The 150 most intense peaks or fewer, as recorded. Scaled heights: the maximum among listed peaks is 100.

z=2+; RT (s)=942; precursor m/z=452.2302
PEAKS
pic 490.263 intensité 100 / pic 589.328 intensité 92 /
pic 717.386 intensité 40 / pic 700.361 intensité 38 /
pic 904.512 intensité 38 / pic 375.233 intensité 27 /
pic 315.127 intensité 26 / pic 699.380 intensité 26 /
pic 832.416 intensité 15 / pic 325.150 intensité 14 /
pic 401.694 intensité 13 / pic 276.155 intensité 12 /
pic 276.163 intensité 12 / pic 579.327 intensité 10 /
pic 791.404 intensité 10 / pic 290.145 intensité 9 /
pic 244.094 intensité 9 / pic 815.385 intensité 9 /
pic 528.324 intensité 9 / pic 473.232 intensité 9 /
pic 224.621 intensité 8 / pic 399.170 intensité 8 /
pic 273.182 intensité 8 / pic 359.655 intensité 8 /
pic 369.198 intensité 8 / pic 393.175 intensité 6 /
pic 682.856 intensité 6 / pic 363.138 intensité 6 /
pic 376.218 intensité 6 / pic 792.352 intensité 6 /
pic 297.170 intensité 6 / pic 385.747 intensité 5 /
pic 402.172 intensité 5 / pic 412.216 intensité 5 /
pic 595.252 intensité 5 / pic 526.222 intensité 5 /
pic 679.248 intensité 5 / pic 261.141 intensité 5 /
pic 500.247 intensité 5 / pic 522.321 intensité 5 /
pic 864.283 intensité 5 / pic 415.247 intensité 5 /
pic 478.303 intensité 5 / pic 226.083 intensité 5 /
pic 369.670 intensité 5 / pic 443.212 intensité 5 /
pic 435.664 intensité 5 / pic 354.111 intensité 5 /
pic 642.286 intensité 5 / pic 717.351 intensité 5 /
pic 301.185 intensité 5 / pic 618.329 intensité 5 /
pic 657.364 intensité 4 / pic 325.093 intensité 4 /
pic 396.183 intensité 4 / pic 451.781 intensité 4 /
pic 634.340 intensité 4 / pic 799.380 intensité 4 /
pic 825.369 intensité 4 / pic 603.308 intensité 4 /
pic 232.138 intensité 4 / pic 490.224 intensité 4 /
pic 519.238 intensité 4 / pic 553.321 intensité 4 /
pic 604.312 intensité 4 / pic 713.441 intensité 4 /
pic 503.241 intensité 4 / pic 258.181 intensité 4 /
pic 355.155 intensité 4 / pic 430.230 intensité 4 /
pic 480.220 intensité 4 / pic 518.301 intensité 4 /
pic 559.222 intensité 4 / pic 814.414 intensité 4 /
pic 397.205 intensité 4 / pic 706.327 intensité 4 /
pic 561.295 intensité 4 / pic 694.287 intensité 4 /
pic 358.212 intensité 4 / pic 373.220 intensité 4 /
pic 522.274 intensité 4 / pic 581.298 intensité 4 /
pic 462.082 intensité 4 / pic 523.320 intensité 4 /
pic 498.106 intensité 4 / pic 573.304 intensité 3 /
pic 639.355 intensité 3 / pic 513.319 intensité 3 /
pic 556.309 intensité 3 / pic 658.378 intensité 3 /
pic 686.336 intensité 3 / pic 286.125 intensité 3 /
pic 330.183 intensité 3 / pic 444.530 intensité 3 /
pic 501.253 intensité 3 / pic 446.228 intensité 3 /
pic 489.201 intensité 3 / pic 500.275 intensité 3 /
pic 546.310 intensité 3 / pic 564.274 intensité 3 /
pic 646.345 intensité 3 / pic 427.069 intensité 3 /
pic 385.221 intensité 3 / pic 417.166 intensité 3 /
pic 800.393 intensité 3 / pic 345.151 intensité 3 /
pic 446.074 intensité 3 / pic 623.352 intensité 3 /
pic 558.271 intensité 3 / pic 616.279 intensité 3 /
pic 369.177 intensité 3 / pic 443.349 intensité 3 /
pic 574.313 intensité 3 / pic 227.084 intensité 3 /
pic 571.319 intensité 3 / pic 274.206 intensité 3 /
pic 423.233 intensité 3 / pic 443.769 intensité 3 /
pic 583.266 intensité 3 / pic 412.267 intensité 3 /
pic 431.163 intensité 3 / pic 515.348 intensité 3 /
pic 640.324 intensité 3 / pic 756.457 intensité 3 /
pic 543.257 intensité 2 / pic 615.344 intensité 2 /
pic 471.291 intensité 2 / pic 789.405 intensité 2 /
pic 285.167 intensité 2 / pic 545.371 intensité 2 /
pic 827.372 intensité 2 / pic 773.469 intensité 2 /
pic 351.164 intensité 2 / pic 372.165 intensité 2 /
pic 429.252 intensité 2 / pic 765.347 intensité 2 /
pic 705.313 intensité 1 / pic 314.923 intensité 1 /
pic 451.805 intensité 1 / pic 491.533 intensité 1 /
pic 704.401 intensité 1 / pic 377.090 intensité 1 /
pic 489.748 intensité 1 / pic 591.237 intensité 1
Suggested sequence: ADQVDVTR
Estimated probability: 99%
Runners-up: none in contention
Calculated monoisotopic mass: 902.4458 Da | Mass error: +0.1 ppm | Share of listed intensity explained: 43% | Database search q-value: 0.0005 | From protein: 11-cis retinol dehydrogenase (CCNA_02954, A0A0H3CB30) | Residues: 198-205
Peak assignments:
276.163 y2
375.233 y3
490.263 y4
589.328 y5
717.386 y6
832.416 y7
315.127 b3
358.212 y3-NH3
473.232 y4-NH3
571.319 y5-H2O
699.380 y6-H2O
700.361 y6-NH3
814.414 y7-H2O
815.385 y7-NH3
396.183 b4-H2O
244.094 DQ internal

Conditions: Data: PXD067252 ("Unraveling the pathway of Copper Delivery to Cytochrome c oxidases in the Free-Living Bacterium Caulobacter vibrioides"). Biological source: Caulobacter vibrioides NA1000. Experimental condition: strain: NA1000; material: whole cells. Protein cleavage by trypsin. Spectra were acquired on timsTOF Pro.